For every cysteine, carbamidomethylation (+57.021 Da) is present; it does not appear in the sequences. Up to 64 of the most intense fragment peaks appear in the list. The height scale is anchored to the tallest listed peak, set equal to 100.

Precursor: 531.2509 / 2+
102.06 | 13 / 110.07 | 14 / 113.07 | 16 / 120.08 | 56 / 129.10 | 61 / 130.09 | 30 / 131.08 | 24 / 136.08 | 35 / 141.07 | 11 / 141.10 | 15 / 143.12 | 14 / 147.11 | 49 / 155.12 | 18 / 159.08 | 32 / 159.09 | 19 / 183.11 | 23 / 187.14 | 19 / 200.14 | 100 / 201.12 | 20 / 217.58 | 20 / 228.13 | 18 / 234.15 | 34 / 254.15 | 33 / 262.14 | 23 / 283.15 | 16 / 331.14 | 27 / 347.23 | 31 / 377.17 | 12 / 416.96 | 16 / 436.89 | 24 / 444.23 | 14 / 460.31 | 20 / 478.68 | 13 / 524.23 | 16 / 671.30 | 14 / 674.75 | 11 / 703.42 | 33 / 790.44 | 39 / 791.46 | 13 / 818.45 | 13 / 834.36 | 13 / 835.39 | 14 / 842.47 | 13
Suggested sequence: NIYFFDDK
Estimated confidence: 99%
Alternatives: none found
Elemental formula: C51H68N10O15
Calculated mass: 1060.4866 Da
Mass error: +0.6 ppm
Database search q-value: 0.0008
Protein match: Pyrimidine 5'-nucleotidase (H312_01972, A0A059F0I0)
Position in protein: 185-192
Protein's organism: Anncaliia algerae
Observed mass: 1060.487 Da
Ion assignments:
120.08 → imm(F)
129.10 → y1-H2O
130.09 → y1-NH3
136.08 → imm(Y)
147.11 → y1
200.14 → a2
228.13 → b2
262.14 → y2
377.17 → y3
524.23 → y4
671.30 → y5
834.36 → y6

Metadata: The specimen is from Anncaliia algerae. The study sought new polar tube proteins of the microsporidian Anncaliia algerae. Polar tubes were purified from germinated spores, and their proteins were extracted in three ways (total extract, SDS extract, and sequential SDS then DTT extract) and identified by LC-MS/MS. Conditions of this sample: material: purified polar tubes from germinated spores; extract: total extract: 2.5% SDS with 100 mM DTT. Proteins were proteolysed with trypsin. The fragmentation method was HCD, and the measurements were made on Q Exactive HF.